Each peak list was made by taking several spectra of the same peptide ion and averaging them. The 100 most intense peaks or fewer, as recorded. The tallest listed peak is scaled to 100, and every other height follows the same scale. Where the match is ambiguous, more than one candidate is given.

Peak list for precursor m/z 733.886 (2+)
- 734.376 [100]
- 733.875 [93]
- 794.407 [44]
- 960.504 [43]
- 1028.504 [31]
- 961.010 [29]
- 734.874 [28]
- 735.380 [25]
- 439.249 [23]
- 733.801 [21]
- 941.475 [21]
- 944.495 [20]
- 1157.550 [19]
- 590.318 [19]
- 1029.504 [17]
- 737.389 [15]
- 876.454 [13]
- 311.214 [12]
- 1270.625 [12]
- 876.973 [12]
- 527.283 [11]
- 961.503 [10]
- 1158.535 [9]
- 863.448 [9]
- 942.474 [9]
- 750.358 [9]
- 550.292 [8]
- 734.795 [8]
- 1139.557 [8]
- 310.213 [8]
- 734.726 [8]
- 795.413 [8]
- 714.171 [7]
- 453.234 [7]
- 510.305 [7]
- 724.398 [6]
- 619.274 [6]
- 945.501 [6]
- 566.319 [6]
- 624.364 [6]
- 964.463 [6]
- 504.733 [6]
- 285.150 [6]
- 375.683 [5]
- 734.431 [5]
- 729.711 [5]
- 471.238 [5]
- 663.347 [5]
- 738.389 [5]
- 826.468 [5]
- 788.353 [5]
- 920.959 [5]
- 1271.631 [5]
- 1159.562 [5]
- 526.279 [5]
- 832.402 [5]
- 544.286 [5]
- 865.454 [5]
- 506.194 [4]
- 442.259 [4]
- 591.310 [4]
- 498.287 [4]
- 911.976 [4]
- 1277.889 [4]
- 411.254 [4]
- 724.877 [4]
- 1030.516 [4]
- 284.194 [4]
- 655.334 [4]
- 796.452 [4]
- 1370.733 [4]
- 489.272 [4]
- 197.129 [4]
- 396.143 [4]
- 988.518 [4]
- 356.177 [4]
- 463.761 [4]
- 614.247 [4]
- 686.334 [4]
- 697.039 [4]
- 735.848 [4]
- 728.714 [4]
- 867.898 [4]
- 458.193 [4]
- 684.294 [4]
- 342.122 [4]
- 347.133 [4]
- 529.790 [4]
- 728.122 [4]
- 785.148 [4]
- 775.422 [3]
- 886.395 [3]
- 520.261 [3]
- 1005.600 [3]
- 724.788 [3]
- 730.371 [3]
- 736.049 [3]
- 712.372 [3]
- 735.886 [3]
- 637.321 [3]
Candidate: PVIESFGFSSQLR 0.99
Molecular formula: C67H103N17O20
Intensity explained: 49%
Bonds covered: 8 of 12
Peak identities:
b2: 197.129
b3: 310.213
a4: 411.254
b4: 439.249
y8(2+): 471.238
a5: 498.287
b5: 526.279
y5: 590.318
b6-H2O: 655.334
b7-H2O: 712.372
precursor-H2O(2+): 724.877
b7: 730.371
precursor(2+): 733.875
precursor(2+) isotope: 734.376
y6: 737.389
y6 isotope: 738.389
y7: 794.407
y7 isotope: 795.413
y8: 941.475
y8 isotope: 942.474
b9: 964.463
y9: 1028.504
y9 isotope: 1029.504
y9 2nd isotope: 1030.516
y10-H2O: 1139.557
y10: 1157.550
y10 isotope: 1158.535
y11: 1270.625
y11 isotope: 1271.631

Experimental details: Derived from Zea mays. Fragmented using CID.